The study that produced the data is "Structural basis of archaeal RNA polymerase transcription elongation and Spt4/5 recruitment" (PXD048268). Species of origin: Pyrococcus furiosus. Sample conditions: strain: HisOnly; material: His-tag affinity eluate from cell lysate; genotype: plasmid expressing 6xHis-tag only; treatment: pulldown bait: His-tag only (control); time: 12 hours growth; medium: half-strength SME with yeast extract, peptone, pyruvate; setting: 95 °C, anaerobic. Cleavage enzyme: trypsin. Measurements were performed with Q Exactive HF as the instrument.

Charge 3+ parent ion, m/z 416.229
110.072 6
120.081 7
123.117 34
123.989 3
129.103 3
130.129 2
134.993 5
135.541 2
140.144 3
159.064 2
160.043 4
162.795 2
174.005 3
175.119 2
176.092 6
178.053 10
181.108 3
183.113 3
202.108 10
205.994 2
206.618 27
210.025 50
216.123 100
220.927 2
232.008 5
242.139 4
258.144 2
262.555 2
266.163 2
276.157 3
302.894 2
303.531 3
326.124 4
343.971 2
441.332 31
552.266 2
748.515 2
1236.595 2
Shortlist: no reliable match
Neutral mass: 1245.665 Da